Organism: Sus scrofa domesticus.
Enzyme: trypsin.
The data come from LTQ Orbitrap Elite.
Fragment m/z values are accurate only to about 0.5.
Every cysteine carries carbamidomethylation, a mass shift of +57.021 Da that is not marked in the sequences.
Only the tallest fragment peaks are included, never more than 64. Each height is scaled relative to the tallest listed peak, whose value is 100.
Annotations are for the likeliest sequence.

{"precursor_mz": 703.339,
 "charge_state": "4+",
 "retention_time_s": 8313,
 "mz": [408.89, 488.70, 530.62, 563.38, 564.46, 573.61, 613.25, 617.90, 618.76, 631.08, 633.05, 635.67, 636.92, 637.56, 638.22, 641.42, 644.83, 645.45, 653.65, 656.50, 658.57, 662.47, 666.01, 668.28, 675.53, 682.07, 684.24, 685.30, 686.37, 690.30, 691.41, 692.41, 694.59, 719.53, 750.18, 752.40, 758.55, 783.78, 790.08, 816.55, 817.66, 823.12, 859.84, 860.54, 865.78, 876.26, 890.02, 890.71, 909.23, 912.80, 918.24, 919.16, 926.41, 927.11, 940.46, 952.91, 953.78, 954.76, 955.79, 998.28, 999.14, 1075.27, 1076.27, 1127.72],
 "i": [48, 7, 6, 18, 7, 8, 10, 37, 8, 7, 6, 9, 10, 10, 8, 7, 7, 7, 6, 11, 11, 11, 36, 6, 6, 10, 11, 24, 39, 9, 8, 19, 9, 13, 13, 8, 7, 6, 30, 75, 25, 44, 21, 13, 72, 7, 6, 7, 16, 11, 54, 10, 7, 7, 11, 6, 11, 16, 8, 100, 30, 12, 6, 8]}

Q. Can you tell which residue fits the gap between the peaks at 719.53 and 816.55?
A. The two peaks differ by 97.02; this matches proline (P), residue mass 97.05.

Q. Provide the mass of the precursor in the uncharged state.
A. Using (m/z − 1.00728) × 4, the mass is 2809.327 Da.

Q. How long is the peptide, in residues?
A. The peptide is 25 residues long.

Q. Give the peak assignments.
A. 563.38 y5; 662.47 y6; 719.53 y7; 816.55 y8; 408.89 y8^2+; 1127.72 y20^2+; 790.08 y21^3+; 823.12 y22^3+; 865.78 y23^3+; 686.37 b6; 918.24 b16^2+; 998.28 b17^2+; 666.01 b17^3+; 1075.27 b19^2+; 645.45 y6-17; 564.46 y5 M+1; 817.66 y8 M+1

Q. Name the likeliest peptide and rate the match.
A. {"SEQVLETLHDAMHETLCPGVTDISK": "99%"}

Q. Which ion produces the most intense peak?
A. The signal at m/z 998.28 corresponds to b17^2+, namely the first 17 residues (SEQVLETLHDAMHETLC), charge 2+.

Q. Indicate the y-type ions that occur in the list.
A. y5, y6, y7, y8, y20, y21, y22 and y23.

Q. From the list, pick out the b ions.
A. b6, b16, b17 and b19.

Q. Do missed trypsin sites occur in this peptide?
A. Missed sites: 0.